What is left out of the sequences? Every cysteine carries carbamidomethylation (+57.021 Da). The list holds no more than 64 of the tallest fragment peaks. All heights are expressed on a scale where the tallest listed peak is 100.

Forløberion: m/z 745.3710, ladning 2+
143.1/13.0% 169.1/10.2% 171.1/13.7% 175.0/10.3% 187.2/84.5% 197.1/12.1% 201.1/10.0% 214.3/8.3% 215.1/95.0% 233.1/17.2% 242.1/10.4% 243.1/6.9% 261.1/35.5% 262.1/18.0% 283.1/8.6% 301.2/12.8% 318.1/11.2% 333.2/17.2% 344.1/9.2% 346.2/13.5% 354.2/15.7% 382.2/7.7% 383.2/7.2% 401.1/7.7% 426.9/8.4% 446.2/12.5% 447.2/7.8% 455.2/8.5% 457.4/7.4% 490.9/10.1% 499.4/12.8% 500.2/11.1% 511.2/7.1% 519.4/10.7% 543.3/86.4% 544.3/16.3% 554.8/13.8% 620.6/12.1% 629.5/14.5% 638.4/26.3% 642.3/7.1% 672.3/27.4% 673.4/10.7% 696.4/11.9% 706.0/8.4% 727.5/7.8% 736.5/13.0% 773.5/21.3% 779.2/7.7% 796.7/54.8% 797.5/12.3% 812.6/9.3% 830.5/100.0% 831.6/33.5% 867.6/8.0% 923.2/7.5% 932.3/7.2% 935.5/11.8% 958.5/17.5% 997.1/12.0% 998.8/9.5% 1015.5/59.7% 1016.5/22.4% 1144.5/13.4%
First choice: TLMEGQGTEPLASR
Conf.: 99%
Modifications: none
Calculated mass: 1488.7242 Da
Mass error: +2.1 ppm
Explained intensity: 61%
Backbone bonds with an ion: 12 of 13
Peak annotations: 175.0 = y1 | 187.2 = a2 | 197.1 = b2-H2O | 215.1 = b2 | 262.1 = y2 | 318.1 = a3 | 333.2 = y3 | 346.2 = b3 | 446.2 = y4 | 457.4 = b4-H2O | 543.3 = y5 | 544.3 = y5 13C | 638.4 = y12 2+ | 642.3 = b6-H2O | 672.3 = y6 | 673.4 = y6 13C | 736.5 = p-H2O 2+ | 773.5 = y7 | 830.5 = y8 | 831.6 = y8 13C | 958.5 = y9 | 1015.5 = y10 | 1016.5 = y10 13C | 1144.5 = y11

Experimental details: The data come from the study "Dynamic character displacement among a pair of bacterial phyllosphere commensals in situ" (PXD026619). The study covers Rhizobium sp. Leaf68 and Sphingomonas sp. Leaf257. For digestion, trypsin was used. Peptides were fragmented with HCD and the spectra were recorded on Orbitrap Fusion. Fragments were measured at unit resolution, so match them within 0.5 m/z.